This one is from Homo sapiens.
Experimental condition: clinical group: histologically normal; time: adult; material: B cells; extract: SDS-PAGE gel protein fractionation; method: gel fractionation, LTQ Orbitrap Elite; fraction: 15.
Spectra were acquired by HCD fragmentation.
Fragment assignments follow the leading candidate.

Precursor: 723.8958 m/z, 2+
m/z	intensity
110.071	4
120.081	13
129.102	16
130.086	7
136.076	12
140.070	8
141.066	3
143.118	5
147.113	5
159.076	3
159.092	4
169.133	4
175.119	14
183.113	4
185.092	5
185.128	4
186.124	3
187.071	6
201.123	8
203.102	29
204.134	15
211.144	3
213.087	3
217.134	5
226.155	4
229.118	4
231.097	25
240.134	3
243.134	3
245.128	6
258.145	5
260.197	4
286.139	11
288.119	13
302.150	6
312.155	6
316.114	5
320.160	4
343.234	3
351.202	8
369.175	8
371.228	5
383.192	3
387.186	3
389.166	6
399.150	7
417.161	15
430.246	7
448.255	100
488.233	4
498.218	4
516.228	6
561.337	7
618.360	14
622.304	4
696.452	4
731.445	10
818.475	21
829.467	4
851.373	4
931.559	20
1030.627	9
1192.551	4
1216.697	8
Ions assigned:
- immonium F, 120.081
- y(1)-18, 129.102
- y(1)-17, 130.086
- y(1), 147.113
- internal-EG-28, 159.076
- internal-IS-18, 183.113
- y(2)-18, 186.124
- internal-EG, 187.071
- internal-IS, 201.123
- a(2), 203.102
- y(2), 204.134
- internal-LP, 211.144
- b(2)-18, 213.087
- internal-PF-28, 217.134
- internal-EV, 229.118
- b(2), 231.097
- internal-SLG-18, 240.134
- internal-PF, 245.128
- internal-SLG, 258.145
- internal-GEV, 286.139
- b(3), 288.119
- internal-PFG, 302.150
- internal-EGE, 316.114
- y(3), 351.202
- internal-ISLG, 371.228
- a(4), 389.166
- b(4)-18, 399.150
- b(4), 417.161
- y(4)-18, 430.246
- y(4), 448.255
- a(5), 488.233
- b(5)-18, 498.218
- b(5), 516.228
- y(5), 561.337
- y(6), 618.360
- y(7), 731.445
- y(8), 818.475
- y(9), 931.559
- y(10), 1030.627
- y(12), 1216.697
Call: TEGEVISLGLPFGK (prob. 99%)
PTMs: none; Molecular formula: C66H107N15O21; Share of listed intensity explained: 79%; Backbone bonds with an ion: 12 of 13; Source protein: Polypyrimidine tract-binding protein 1 (PTBP1, P26599); Species: Homo sapiens; Precursor neutral mass: 1445.777 Da; Stretches of unproven order: T1-E2